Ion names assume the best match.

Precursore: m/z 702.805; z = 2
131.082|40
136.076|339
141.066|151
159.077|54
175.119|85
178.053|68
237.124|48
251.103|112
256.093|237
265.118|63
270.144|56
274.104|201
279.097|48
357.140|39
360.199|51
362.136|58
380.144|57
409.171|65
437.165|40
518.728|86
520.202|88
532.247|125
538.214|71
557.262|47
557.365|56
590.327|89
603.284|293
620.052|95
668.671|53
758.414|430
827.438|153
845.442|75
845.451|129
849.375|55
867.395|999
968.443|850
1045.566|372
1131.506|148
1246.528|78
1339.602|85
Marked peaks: 131.082 a2, 136.076 Imm-Y, 141.066 b2-H2O, 159.077 b2, 175.119 y1, 237.124 int YT-CO, 251.103 int DY-CO, 256.093 b3-H2O, 265.118 int YT, 274.104 b3, 279.097 int DY, 360.199 y3, 362.136 int TDY-H2O, 380.144 int TDY, 409.171 a4, 437.165 b4, 520.202 b5-H2O, 532.247 y4, 538.214 b5, 603.284 y5, 867.395 y7, 968.443 y8, 1131.506 y9, 1246.528 y10
Peptide call: GTDYTYTAD(cam)GQR - 0.75
Observed mass: 1403.595 Da

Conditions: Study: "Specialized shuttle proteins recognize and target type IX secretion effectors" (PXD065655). Sample: Flavobacterium johnsoniae. Recorded for this sample: strain: CJ1827 (streptomycin-resistant derivative of ATCC 17061); material: cell lysate; medium: Casitone Yeast Extract (CYE); extract: anti-GFP co-immunoprecipitation after DSSO cross-linking. Digestion was done with trypsin. Recorded on Q Exactive Plus. Processing: isotope clusters collapsed and converted to charge 1; other peaks left as measured.